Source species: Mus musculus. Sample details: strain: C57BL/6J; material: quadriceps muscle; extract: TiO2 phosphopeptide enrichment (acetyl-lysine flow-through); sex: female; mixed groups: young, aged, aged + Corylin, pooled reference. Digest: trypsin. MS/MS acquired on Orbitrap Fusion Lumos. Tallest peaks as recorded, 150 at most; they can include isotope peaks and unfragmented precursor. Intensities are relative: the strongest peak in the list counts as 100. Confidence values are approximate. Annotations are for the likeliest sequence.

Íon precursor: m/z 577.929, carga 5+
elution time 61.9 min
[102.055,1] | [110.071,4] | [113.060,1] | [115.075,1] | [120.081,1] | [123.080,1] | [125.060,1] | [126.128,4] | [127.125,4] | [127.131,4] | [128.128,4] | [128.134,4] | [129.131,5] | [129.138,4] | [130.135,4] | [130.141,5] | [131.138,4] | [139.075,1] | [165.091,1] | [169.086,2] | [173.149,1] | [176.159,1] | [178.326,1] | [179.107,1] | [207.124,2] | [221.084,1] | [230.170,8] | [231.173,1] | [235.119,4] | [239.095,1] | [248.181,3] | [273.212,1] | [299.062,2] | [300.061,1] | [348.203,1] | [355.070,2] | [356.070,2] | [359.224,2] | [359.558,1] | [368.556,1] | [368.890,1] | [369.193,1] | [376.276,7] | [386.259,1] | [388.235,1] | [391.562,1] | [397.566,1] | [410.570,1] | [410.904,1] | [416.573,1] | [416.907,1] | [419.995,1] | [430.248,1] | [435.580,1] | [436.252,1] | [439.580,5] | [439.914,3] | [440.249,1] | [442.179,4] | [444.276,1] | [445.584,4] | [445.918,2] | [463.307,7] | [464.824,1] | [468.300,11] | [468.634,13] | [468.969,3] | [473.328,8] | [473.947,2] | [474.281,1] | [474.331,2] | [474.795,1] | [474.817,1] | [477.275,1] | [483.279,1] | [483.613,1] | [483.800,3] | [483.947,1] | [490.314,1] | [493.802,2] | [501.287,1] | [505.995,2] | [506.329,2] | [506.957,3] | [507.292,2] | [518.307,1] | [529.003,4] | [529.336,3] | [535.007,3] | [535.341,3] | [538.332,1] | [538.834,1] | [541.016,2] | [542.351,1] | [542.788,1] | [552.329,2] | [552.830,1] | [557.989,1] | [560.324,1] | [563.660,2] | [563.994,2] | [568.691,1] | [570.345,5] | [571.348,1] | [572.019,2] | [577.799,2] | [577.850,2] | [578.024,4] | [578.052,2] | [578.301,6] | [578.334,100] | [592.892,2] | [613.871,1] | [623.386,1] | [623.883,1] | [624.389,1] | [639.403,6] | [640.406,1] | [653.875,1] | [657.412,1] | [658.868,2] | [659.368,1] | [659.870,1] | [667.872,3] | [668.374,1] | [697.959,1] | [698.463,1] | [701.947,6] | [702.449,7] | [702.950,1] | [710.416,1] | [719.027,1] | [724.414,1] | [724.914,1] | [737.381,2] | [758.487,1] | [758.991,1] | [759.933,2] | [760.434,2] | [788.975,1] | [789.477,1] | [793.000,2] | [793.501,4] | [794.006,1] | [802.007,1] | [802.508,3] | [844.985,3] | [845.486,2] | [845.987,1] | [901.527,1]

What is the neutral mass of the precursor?
2884.609 Da. Working: subtract the proton mass 1.00728 from the m/z, then multiply by 5.

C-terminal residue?
Lysine (K)

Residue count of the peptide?
Its length is 23 residues.

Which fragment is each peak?
| m/z | ion |
|---|---|
| 376.276 | y1 +K[+229.1629] |
| 473.328 | y2 +P |
| 737.381 | y4 +PS[+79.9663] |
| 369.193 | y4++ |
| 542.788 | y7++ +PHL |
| 483.800 | b7++ |
| 552.329 | b8++ +H |
| 368.556 | b8+++ |
| 397.566 | b9+++ +S |
| 416.573 | b10+++ +G |
| 667.872 | b11++ +S |
| 445.584 | b11+++ |
| 724.414 | b12++ +L |
| 483.279 | b12+++ |
| 759.933 | b13++ +A |
| 506.957 | b13+++ |
| 844.985 | b15++ +LG |
| 563.660 | b15+++ |
| 901.527 | b16++ +L |
| 542.351 | y3-H3PO4 |
| 639.403 | y4-H3PO4 |
| 493.802 | y7-H3PO4++ |
| 474.795 | b7-H2O++ |
| 658.868 | b11-H2O++ |
| 348.203 | internal LPH |
| 110.071 | imm. H |
| 230.170 | whole tag |
| 126.128 | reporter ion |
| 127.125 | reporter ion |
| 127.131 | reporter ion |
| 128.128 | reporter ion |
| 128.134 | reporter ion |
| 129.131 | reporter ion |
| 129.138 | reporter ion |
| 130.135 | reporter ion |
| 130.141 | reporter ion |
| 131.138 | reporter ion |
| 231.173 | whole tag isotope |
| 368.890 | b8+++ isotope |
| 416.907 | b10+++ isotope |
| 445.918 | b11+++ isotope |
| 474.331 | y2 isotope |
| 483.613 | b12+++ isotope |
| 483.947 | b12+++ 2nd isotope |
| 507.292 | b13+++ isotope |
| 552.830 | b8++ isotope |
| 563.994 | b15+++ isotope |
| 640.406 | y4-H3PO4 isotope |
| 659.368 | b11-H2O++ isotope |
| 659.870 | b11-H2O++ 2nd isotope |
| 668.374 | b11++ isotope |
| 724.914 | b12++ isotope |
| 760.434 | b13++ isotope |
| 845.486 | b15++ isotope |
| 845.987 | b15++ 2nd isotope |

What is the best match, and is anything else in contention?
[+229.1629]-RVPVPTSHSGSLALGLPHLPS[+79.9663]PK[+229.1629]
Confidence in the match: 0.99
Not ruled out: none

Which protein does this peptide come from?
Coiled-coil domain-containing protein 28B (Ccdc28b, Q8CEG5), residues 26 to 48.